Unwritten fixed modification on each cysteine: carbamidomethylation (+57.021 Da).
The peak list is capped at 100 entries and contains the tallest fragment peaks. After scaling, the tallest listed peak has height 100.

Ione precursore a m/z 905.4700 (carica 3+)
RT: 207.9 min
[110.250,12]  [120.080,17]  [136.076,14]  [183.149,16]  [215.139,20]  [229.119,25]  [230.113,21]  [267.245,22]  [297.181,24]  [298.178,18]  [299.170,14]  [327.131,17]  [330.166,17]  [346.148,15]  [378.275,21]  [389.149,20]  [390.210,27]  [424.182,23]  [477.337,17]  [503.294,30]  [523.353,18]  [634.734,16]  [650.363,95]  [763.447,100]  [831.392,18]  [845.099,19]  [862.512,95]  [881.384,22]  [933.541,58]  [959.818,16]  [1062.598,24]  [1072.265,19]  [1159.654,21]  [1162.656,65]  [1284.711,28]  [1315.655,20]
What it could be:
#1 LDTLCDLYETLTITQAVIFLNTR as its M+1 isotope - possible, 40%
#2 LDTLCDLYETLTITQ[Deamidated]AVIFINTR - possible, 40%
#3 LDTLCDLYETLTITQ[Deamidated]AVIFLNTR - unlikely, 15%
Peak identities for the leading candidate: 120.080 F immonium, 136.076 Y immonium, 215.139 int. TL, 229.119 b2+, 230.113 int. TQ, 299.170 int. QAV, 330.166 b3+, 389.149 int. LCD, 390.210 y3+, 503.294 y4+, 650.363 y5+, 763.447 y6+, 831.392 b7+, 862.512 y7+, 1162.656 y10+

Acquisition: This sample is of Homo sapiens origin. Conditions of this sample: material: prostate tissue, formalin-fixed paraffin-embedded; method: Super-SILAC spike-in standard, SAX fractionation, Q Exactive; extract: whole cell protein extract, FASP digest. Peptides were produced with trypsin as the protease. The technique used to fragment the peptides was HCD.